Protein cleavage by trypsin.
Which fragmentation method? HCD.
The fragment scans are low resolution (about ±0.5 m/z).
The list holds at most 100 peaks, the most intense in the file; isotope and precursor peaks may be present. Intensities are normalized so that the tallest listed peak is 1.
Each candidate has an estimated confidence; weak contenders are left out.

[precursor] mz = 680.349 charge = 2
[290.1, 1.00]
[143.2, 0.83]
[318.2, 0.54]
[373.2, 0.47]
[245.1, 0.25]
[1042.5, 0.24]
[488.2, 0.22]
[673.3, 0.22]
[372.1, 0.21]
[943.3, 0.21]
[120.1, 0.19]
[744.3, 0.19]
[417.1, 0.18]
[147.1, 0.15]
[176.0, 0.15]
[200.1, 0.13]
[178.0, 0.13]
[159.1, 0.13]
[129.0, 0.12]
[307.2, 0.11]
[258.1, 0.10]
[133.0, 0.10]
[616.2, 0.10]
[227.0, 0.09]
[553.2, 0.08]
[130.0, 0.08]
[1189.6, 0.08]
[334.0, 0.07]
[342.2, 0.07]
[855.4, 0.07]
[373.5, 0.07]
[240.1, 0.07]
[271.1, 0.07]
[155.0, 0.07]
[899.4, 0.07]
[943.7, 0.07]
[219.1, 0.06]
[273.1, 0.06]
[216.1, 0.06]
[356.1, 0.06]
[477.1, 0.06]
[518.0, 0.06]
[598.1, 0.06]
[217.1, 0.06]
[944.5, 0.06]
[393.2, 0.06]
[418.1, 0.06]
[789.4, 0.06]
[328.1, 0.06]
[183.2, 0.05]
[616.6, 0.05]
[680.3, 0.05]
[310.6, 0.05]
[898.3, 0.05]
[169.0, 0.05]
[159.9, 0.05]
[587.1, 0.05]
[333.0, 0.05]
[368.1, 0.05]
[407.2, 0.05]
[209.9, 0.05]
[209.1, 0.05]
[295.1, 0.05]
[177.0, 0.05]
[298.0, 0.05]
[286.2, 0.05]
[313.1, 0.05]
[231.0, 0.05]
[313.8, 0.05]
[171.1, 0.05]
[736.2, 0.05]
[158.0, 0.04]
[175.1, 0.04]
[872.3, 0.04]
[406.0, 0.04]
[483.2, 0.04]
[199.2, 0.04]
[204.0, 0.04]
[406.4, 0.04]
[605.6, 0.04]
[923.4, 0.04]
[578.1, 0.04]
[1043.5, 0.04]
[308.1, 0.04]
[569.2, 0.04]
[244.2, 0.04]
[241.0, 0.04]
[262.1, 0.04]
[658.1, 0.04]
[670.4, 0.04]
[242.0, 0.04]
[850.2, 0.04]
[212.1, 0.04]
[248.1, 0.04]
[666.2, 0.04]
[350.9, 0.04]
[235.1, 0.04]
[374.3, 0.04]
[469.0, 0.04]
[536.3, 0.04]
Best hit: [Carbamidomethyl]-LFVAQAGGADPEK (0.85) / other (0.15)
Theoretical neutral mass: 1358.6830 Da | Matched intensity: 51% | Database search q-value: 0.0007 | Order taken from the database: A4-Q5, G7-D10, P11-E12
Identified fragments: 147.1 y1, 373.2 y3, 673.3 y7, 744.3 y8, 943.3 y10, 1042.5 y11, 1189.6 y12, 171.1 b1, 318.2 b2, 417.1 b3, 129.0 y1-H2O, 258.1 y2-H2O, 356.1 y3-NH3, 670.4 b6-NH3, 143.2 a1, 290.1 a2, 488.2 y4 or b4, 616.2 y6 or b5, 120.1 immonium F, 418.1 b3 isotope, 1043.5 y11 isotope